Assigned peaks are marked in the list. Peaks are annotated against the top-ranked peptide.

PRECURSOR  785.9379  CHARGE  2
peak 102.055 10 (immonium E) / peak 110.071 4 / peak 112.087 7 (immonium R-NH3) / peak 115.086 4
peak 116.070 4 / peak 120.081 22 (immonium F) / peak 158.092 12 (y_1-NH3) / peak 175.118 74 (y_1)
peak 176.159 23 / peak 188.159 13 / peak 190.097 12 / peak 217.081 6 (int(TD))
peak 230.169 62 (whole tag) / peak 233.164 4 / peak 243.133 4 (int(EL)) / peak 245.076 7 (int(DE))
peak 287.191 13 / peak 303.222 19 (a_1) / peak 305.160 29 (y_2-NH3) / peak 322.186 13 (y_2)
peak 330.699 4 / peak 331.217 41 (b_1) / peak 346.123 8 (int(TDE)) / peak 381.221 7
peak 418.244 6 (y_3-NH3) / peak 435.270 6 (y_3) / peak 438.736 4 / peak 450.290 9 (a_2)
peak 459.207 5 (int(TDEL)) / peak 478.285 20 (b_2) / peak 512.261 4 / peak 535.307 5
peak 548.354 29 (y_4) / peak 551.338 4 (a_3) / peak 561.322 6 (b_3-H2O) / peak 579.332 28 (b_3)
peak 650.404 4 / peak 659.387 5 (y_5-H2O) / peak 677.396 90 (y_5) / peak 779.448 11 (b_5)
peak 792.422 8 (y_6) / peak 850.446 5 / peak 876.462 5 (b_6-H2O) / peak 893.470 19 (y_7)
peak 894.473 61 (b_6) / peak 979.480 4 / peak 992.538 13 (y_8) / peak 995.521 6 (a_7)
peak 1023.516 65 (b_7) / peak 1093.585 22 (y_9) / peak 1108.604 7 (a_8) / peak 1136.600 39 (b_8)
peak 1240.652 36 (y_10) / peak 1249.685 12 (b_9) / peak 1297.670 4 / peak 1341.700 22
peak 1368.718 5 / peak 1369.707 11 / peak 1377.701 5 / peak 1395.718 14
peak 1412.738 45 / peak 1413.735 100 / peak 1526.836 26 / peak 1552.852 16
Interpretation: [TMT6plex]-TFTVTDELIFR - very high
Theoretical neutral mass: 1569.8605 Da
Share of listed intensity explained: 70%
Protein: Coiled-coil domain-containing protein 22 homolog (v1g180167, A7RNG8)
Residues: 549-559
Organism: Nematostella vectensis
Precursor neutral mass: 1569.861 Da
Order not shown by the fragments: none

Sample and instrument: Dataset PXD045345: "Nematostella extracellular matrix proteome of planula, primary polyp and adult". The analysed material came from Nematostella vectensis. The sample: material: decellularized mesoglea (extracellular matrix). Proteins were proteolysed with trypsin. For these measurements the instrument was Q Exactive.